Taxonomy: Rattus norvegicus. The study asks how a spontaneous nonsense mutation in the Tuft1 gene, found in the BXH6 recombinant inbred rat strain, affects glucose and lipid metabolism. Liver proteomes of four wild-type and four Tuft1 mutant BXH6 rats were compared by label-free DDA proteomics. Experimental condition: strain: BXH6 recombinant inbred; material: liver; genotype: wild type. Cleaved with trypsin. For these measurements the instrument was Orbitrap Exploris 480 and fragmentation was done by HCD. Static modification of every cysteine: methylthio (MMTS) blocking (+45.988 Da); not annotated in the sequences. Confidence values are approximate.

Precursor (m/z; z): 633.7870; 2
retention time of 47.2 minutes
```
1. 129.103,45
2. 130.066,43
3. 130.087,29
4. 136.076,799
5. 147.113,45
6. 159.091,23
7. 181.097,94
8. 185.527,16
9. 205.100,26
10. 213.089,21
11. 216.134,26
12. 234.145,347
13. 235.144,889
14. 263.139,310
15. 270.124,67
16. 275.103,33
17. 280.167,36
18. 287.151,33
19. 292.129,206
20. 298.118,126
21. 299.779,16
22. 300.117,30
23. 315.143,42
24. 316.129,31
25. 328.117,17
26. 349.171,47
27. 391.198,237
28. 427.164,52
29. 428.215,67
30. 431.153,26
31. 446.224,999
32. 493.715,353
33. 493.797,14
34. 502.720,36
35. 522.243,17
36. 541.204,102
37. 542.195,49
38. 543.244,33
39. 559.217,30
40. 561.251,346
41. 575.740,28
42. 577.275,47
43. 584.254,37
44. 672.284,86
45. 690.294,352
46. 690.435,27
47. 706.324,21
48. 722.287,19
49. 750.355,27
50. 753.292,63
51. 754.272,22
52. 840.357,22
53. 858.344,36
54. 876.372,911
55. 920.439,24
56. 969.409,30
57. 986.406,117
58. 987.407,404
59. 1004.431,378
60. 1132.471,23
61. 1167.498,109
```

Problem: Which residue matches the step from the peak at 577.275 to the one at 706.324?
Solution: Gap of 129.049 observed, consistent with residue mass 129.043 for glutamate (E).

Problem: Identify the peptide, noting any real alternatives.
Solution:
1. VYQWEDPDSK, probability 0.99

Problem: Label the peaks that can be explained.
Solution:
y4 446.224
y7 876.372
a2 235.144
Y immonium 136.076
y8-NH3 987.407
y8 1004.431
y8-H2O++ 493.715
y6 690.294
y2 234.145
y5 561.251
b2 263.139
b3 391.198
internal YQ 292.129
internal WE-H2O 298.118
y9 1167.498
y6-H2O 672.284
y4-H2O 428.215
b4 577.275
y3 349.171
y1-H2O 129.103
y1 147.113
internal QW 315.143
y9++ 584.254
y8++ 502.720
internal QW-CO 287.151
y5-H2O 543.244
internal WE 316.129
internal QWED 559.217
internal PDS 300.117
y1-NH3 130.087
y9-NH3++ 575.740
y2-H2O 216.134
internal WED 431.153
W immonium 159.091
internal DP 213.089
b5 706.324
internal DPD 328.117

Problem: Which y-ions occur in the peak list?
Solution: y1, y2, y3, y4, y5, y6, y7, y8 and y9.

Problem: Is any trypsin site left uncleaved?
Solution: No missed cleavages.